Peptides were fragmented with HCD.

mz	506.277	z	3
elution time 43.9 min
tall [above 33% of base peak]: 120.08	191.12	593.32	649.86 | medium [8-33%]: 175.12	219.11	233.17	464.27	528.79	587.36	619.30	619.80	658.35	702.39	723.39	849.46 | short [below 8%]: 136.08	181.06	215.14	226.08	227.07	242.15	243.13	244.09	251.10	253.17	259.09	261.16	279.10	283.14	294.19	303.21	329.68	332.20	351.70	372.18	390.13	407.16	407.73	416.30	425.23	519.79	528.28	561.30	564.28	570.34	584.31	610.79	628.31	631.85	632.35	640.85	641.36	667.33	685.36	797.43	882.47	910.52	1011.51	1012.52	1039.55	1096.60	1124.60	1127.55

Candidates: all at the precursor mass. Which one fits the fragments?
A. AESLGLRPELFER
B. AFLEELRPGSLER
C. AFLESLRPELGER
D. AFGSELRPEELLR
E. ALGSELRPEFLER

B
Matched b and y fragment ions: 2 for A, 12 for B, 7 for C, 4 for D and 3 for E.

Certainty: almost certain
Peaks accounted for: immonium F at 120.08; y1 at 175.12; a2 at 191.12; int. LE-28 at 215.14; b2 at 219.11; int. FL-28 at 233.17; int. LE at 243.13; int. EE at 259.09; int. FL at 261.16; y6^2 at 329.68; b3 at 332.20; int. LEE at 372.18; y7^2 at 407.73; y8^2 at 464.27; y9-18^2 at 519.79; int. EELR at 528.28; y9^2 at 528.79; y5 at 561.30; y10-18^2 at 584.31; y10^2 at 593.32; y11-18^2 at 640.85; y11^2 at 649.86; y6 at 658.35; b6-18 at 685.36; y12^2 at 723.39; y7-17 at 797.43; y9-17 at 1039.55